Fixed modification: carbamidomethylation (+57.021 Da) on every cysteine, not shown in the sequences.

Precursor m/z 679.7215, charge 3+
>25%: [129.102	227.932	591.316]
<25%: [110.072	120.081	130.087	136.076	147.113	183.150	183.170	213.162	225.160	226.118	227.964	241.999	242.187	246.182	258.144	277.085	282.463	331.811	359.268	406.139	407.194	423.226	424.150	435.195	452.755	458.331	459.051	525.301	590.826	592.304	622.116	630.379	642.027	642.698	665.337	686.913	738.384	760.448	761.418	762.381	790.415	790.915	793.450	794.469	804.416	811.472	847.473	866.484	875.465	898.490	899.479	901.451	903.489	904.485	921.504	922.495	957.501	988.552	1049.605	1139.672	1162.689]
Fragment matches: 120.081 -> immonium F, 129.102 -> y1-H2O, 130.087 -> y1-NH3, 136.076 -> immonium Y, 147.113 -> y1, 213.162 -> internal VL, 225.160 -> b2-NH3, 242.187 -> b2, 246.182 -> y2, 258.144 -> internal KE, 277.085 -> internal EM(ox), 359.268 -> y3, 458.331 -> y4, 525.301 -> y9^2, 630.379 -> y6, 642.027 -> y16^3, 665.337 -> b5, 686.913 -> y12^2, 760.448 -> y13^2, 762.381 -> b6, 790.415 -> b13^2, 790.915 -> b13^2 isotope, 793.450 -> y7, 811.472 -> b7-CH4SO, 847.473 -> a7, 866.484 -> y15-CH4SO^2, 875.465 -> b7, 898.490 -> y15^2, 903.489 -> y8-H2O, 904.485 -> y8-NH3, 921.504 -> y8, 988.552 -> b8, 1049.605 -> y9, 1162.689 -> y10
Proposed sequence: LKEM(ox)FPIIKQYGDVLVK, 99%
Modifications: oxidation on M4 | Molecular formula: C96H157N21O25S | Monoisotopic mass: 2036.1380 Da | Mass error: +2.3 ppm | Backbone bonds with an ion: 14 of 16 | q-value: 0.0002 | Stretches of unproven order: E3-M4, G12-D13

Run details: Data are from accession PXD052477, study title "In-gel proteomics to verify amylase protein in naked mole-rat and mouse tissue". Species in the dataset: Mus musculus and Heterocephalus glaber. Recorded for this sample: extract: in-gel tryptic digest. The sample was digested using trypsin. The instrument was Orbitrap Exploris 480, and the fragmentation method was HCD.